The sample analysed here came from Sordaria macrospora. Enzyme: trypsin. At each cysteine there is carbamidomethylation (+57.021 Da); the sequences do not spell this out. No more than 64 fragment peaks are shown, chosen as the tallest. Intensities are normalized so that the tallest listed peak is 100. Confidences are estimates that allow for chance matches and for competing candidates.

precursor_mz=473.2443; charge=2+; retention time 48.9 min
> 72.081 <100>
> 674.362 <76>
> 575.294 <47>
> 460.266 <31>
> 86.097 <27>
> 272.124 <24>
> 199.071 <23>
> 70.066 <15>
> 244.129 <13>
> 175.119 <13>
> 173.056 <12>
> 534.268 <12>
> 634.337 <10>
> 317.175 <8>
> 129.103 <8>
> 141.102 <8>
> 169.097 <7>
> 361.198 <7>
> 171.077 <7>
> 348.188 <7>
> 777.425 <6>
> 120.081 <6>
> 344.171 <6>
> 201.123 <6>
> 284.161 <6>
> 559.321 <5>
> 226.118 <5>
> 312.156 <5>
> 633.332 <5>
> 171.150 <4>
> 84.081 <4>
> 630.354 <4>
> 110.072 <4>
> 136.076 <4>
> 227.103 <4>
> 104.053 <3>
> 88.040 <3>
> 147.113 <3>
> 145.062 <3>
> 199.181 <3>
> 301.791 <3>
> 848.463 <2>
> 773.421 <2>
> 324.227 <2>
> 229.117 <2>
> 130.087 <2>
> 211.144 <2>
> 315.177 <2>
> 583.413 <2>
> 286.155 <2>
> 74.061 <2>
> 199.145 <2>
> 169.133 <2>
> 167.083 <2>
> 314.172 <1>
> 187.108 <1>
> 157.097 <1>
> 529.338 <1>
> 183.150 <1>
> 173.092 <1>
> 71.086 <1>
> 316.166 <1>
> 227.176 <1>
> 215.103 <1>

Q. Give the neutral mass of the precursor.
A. Take the m/z, subtract 1.00728, multiply what remains by 2, and you get 944.474 Da.

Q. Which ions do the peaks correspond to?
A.
ion	m/z
y1 +R	175.119
y2 +W	361.198
y3 +V	460.266
y4 +D	575.294
y5 +V	674.362
b2 +DG	173.056
b3 +V	272.124
y2-17	344.171
a1	88.040
a2	145.062
a3	244.129
int GV-28	129.103
int GV	157.097
int VV-28	171.150
int VD-28	187.108
int VV	199.145
int VD	215.103
int VW	286.155
int VVD	314.172
Imm-V	72.081

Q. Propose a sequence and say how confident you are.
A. DGVVDVWR (0.99)